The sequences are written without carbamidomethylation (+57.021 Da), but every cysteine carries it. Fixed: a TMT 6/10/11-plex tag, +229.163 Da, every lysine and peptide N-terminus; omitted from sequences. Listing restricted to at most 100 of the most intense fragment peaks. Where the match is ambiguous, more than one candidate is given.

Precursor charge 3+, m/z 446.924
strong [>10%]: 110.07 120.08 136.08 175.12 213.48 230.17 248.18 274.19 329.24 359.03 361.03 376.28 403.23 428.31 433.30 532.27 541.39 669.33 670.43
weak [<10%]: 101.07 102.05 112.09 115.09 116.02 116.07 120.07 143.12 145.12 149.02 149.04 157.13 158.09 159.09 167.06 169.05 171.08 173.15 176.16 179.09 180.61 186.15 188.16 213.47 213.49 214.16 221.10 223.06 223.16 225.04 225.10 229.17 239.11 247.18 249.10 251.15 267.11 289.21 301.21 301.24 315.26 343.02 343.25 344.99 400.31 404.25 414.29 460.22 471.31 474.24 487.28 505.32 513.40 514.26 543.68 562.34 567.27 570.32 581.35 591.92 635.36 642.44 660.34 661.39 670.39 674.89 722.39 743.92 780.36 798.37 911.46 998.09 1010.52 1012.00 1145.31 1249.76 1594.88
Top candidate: VVLEHEEVR
Chance of being right: 0.99
Formula: C56[13C]4H100N15[15N]O18
Theoretical neutral mass: 1337.7506 Da
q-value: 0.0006
Protein: Coatomer subunit gamma-1 (COPG1, Q9Y678)
Residues: 480-488
Peak assignments: 175.12 y_1; 274.19 y_2; 403.23 y_3; 532.27 y_4; 669.33 y_5; 798.37 y_6; 911.46 y_7; 1010.52 y_8; 329.24 b_1; 428.31 b_2; 541.39 b_3; 670.43 b_4; 404.25 b_5(2+); 158.09 y_1-NH3; 514.26 y_4-H2O; 780.36 y_6-H2O; 301.24 a_1; 400.31 a_2; 513.40 a_3; 642.44 a_4; 239.11 internal EH-CO; 249.10 internal EH-H2O; 267.11 internal EH; 102.05 imm. E; 110.07 imm. H; 112.09 imm. R-NH3; 230.17 whole tag

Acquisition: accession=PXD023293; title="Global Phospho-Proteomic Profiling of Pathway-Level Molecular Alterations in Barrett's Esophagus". The biological material was derived from Homo sapiens. Sample details: material: esophageal biopsy; multiplexed: Barrett's esophagus, paired adjacent normal and non-Barrett's control biopsies. Proteolysis: trypsin. Tandem mass spectra were obtained on Q Exactive HF-X. Multiply charged fragments may be listed at their singly charged m/z, since the data were charge-deconvoluted.